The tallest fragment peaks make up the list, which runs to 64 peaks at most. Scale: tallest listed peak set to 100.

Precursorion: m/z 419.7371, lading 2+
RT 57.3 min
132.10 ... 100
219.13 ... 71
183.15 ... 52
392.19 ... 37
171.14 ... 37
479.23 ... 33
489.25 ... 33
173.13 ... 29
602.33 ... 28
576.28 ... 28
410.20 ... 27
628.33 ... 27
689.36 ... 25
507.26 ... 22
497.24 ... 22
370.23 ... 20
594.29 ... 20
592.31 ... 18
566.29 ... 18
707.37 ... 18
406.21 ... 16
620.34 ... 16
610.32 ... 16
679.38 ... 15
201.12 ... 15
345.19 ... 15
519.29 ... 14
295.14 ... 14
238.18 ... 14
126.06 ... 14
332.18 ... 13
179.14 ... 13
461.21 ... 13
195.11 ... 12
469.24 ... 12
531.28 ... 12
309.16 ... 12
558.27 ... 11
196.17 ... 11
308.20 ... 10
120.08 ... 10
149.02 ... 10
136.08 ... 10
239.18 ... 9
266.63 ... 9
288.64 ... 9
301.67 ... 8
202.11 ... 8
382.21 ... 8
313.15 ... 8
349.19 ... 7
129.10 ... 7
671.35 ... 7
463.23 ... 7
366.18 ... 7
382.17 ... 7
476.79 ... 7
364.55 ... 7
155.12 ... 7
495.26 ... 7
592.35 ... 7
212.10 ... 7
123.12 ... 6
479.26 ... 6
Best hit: IPPPGGTSL
Confidence: uncertain, 55%
Other candidates: IPPPQSSL - outside chance, 35%; KQYVTSL - outside chance, 10%
Different peptides fit this precursor.
Explained peaks, taking the likeliest candidate: y1 = 132.10, y2 = 219.13, y6 = 531.28, y7 = 628.33, b3 = 308.20, b6 = 519.29, b7 = 620.34, b8 = 707.37, y2-H2O = 201.12, y7-H2O = 610.32, b7-H2O = 602.33, b8-H2O = 689.36, a2 = 183.15, a7 = 592.35, a8 = 679.38, int. PGG = 212.10, int. PPGG = 309.16, int. PGGT = 313.15, int. PPPG = 349.19, int. PPPGG = 406.21, int. PPGGT = 410.20, int. PPGGTS = 497.24, int. PPPGGT = 507.26

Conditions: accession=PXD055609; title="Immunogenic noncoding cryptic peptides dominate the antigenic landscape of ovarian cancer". Sample from Homo sapiens. The study asks whether HLA class I presents immunogenic cryptic peptides from noncoding genomic regions in ovarian cancer. HLA-I immunopeptidomics combined with RNA sequencing was applied to five metastatic ovarian tumors, and prioritized cryptic peptides were tested for stimulation of autologous CD8+ T cells. The sample: clinical group: metastatic ovarian cancer; extract: HLA class I immunopeptidome. Measurement was carried out with no protease digestion. MS2 spectra: HCD, acquired on Orbitrap Eclipse.